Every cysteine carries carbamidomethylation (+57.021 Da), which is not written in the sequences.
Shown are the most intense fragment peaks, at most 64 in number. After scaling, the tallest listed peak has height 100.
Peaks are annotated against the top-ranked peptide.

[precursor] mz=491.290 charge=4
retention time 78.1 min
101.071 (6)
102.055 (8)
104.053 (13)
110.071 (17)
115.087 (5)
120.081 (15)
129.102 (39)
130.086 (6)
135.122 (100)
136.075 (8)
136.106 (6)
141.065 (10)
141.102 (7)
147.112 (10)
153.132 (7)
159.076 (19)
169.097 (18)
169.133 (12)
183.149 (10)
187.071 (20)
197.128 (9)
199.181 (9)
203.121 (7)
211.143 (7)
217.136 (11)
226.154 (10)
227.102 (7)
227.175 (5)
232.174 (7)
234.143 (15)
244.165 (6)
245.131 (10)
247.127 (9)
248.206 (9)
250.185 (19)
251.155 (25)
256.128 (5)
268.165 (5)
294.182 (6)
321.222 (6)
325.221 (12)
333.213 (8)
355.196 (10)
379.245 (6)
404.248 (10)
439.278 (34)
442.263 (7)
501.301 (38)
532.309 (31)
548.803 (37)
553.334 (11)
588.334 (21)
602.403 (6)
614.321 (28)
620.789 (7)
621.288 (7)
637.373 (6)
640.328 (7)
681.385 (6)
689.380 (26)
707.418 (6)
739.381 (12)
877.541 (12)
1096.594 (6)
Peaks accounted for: 102.055 = imm E | 129.102 = y1-H2O | 130.086 = y1-NH3 | 147.112 = y1 | 159.076 = a2 | 187.071 = b2 | 234.143 = y2 | 251.155 = y5 2+ | 256.128 = a3 | 268.165 = internal PAV | 294.182 = internal PVP | 325.221 = internal VKP | 333.213 = y3 | 355.196 = internal EPK | 404.248 = y4 | 501.301 = y5 | 532.309 = b10 2+ | 553.334 = internal PKEVV | 588.334 = y6 | 637.373 = b12 2+ | 640.328 = b6 | 689.380 = y7
What it could be:
1. GEPKEVVKPVPITSPAVSK 90%
Molecular formula: C89H152N22O27
Theoretical neutral mass: 1961.1197 Da
Share of listed intensity explained: 38%
From protein: PDZ and LIM domain protein 5 (PDLIM5, Q96HC4)

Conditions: Sample source (organism): Homo sapiens. Proteins were cut into peptides with trypsin. The fragmentation method was HCD.